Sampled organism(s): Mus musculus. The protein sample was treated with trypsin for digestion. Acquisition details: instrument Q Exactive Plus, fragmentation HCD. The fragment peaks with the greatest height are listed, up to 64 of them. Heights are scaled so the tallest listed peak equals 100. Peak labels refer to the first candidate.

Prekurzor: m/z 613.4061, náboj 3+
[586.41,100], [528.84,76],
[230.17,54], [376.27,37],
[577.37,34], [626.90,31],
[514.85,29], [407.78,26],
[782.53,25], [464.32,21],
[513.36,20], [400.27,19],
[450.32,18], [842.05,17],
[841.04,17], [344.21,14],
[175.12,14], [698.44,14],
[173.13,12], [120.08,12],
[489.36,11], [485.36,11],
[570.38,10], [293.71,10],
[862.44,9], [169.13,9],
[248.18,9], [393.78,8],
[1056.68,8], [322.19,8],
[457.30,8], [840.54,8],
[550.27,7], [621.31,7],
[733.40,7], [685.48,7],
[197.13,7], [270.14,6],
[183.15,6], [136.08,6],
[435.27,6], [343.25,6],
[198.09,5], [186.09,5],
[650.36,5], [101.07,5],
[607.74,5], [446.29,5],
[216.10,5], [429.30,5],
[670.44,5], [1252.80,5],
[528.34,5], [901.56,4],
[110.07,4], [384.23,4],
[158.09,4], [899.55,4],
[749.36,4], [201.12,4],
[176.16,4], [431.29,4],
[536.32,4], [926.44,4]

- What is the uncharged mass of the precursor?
  Multiplying (m/z − 1.00728) by 3 gives a neutral mass of 1837.196 Da.

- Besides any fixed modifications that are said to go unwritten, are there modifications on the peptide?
  Yes. To be listed: a TMT 6/10/11-plex tag on the N-terminus, a TMT 6/10/11-plex tag on K3 and a TMT 6/10/11-plex tag on K10.

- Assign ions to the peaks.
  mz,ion
376.27,y(1) +K[TMT6plex]
489.36,y(2) +L
586.41,y(3) +P
293.71,y(3)++
685.48,y(4) +V
782.53,y(5) +P
344.21,b(1) +[TMT6plex]-N
457.30,b(2) +I
407.78,b(3)++ +K[TMT6plex]
464.32,b(4)++ +L
1056.68,b(5) +E
528.84,b(5)++
577.37,b(6)++ +P
1252.80,b(7) +V
626.90,b(7)++
429.30,a(2)
169.13,internal-PV-CO
197.13,internal-PV
230.17,cleaved tag

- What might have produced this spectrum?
  [TMT6plex]-NIK[TMT6plex]LEPVPLK[TMT6plex]
Confidence: 99%
Close rivals: none

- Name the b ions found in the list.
  b1, b2, b3, b4, b5, b6 and b7.